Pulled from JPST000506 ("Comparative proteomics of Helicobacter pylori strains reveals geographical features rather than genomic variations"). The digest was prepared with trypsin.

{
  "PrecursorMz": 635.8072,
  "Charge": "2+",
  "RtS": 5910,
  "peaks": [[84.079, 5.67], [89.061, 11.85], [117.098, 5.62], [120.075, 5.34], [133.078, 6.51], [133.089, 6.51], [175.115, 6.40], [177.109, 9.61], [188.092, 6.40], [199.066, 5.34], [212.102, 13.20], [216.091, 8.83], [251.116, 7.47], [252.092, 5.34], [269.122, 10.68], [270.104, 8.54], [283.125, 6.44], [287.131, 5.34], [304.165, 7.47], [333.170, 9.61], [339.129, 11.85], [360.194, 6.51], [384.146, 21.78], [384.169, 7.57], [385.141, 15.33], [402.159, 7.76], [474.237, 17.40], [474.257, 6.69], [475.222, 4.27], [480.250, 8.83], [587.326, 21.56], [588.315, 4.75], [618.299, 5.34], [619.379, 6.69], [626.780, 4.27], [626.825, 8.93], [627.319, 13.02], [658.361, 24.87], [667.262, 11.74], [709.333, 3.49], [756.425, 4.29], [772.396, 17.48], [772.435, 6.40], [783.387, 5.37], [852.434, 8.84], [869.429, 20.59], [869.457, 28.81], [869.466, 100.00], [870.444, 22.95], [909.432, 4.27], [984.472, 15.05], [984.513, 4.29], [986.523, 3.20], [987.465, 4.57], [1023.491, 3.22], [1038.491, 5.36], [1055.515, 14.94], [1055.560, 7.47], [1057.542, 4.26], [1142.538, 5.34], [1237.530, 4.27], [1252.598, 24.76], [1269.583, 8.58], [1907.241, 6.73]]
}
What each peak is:
  175.115 y1
  360.194 y3
  474.237 y4
  587.326 y5
  658.361 y6
  772.396 y7
  869.457 y8
  984.472 y9
  1055.515 y10
  1142.538 y11
  216.091 b2
  287.131 b3
  402.159 b4
  852.434 y8-NH3
  1038.491 y10-NH3
  199.066 b2-NH3
  269.122 b3-H2O
  270.104 b3-NH3
  384.146 b4-H2O
  667.262 b7-NH3
Candidate sequences: {"QSADPNAINNAR": 0.99}
Modifications: none
Chemical formula: C50H83N19O20
Monoisotopic mass: 1269.6062 Da
Matched intensity: 36%
Backbone bonds with an ion: 10 of 11
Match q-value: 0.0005
Observed mass: 1269.600 Da
Stretches of unproven order: N10-A11